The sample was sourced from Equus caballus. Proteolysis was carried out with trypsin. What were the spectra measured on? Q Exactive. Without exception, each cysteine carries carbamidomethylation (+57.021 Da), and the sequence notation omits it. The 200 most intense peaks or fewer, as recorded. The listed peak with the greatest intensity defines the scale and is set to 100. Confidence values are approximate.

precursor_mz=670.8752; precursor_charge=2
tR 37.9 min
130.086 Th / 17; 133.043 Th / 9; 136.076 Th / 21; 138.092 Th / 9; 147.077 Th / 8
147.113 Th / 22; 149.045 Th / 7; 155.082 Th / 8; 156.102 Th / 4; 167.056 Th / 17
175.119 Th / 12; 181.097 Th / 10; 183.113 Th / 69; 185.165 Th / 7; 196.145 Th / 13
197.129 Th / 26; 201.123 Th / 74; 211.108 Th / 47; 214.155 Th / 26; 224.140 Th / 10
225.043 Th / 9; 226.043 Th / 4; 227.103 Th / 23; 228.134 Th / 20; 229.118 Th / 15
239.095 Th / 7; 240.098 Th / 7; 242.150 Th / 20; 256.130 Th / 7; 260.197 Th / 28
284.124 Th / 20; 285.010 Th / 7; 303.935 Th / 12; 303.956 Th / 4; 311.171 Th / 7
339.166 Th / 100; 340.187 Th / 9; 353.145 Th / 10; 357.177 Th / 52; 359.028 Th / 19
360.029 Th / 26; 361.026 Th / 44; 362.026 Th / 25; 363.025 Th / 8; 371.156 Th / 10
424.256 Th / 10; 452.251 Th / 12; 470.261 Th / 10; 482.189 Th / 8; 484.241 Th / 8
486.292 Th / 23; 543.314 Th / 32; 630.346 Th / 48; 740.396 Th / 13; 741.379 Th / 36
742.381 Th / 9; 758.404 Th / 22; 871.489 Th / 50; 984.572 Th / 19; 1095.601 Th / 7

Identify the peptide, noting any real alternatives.
EVQLIQSGPELK (confident)

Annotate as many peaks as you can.
130.086 = y1-NH3 | 147.113 = y1 | 155.082 = int GP | 201.123 = a2 | 211.108 = b2-H2O | 214.155 = int QL-CO | 227.103 = int PE | 228.134 = int VQ | 229.118 = b2 | 242.150 = int QL | 260.197 = y2 | 284.124 = int GPE | 339.166 = b3-H2O | 340.187 = int PEL | 357.177 = b3 | 371.156 = int SGPE | 452.251 = b4-H2O | 470.261 = b4 | 486.292 = y4 | 543.314 = y5 | 630.346 = y6 | 740.396 = y7-H2O | 741.379 = y7-NH3 | 742.381 = y7-NH3 13C | 758.404 = y7 | 871.489 = y8 | 984.572 = y9 | 1095.601 = y10-NH3

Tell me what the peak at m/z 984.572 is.
m/z 984.572 is due to y9, that is, the last 9 residues (LIQSGPELK), charge 1+.

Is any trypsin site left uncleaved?
No site was missed.

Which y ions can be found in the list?
y1, y2, y4, y5, y6, y7, y8 and y9.

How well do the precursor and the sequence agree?
The calculated value is m/z 670.8746, and the resulting error is +0.8 ppm.